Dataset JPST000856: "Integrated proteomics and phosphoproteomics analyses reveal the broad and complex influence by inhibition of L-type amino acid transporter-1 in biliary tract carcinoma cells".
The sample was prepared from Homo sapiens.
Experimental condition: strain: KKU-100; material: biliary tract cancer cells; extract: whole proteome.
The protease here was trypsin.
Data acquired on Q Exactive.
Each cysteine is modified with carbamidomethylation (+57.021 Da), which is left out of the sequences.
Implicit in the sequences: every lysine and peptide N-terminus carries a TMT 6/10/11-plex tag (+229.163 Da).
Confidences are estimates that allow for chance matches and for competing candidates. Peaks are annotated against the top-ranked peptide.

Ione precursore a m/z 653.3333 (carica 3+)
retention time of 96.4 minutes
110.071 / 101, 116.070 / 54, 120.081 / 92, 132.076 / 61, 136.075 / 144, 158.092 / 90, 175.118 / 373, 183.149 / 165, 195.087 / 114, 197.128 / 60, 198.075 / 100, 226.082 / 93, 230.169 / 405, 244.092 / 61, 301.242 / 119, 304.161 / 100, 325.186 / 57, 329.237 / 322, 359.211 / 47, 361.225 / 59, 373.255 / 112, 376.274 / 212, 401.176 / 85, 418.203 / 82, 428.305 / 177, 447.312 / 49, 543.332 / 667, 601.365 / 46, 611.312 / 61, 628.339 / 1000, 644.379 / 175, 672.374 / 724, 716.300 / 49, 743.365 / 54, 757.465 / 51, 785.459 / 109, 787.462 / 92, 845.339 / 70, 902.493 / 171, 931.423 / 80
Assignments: {"158.092": "y1-NH3", "175.118": "y1", "226.082": "internal-NE-H2O", "230.169": "cleaved tag", "244.092": "internal-NE", "301.242": "a1", "304.161": "y2", "325.186": "internal-PIN", "329.237": "b1", "401.176": "y3-NH3", "418.203": "y3", "428.305": "b2", "543.332": "b3", "611.312": "y5-NH3", "628.339": "y5", "644.379": "a4", "672.374": "b4", "743.365": "y6", "757.465": "a5", "785.459": "b5", "931.423": "y8"}
Proposed sequence: VVDEINQGMDPINER - secure
Monoisotopic mass: 1956.9778 Da; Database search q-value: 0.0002; Source protein: Structural maintenance of chromosomes protein 5 (SMC5, Q8IY18); Position in protein: 1017-1031; Taxon: Homo sapiens; Neutral mass: 1956.978 Da; Residues the ladder does not order: N6-Q7, G8-M9, P11-I12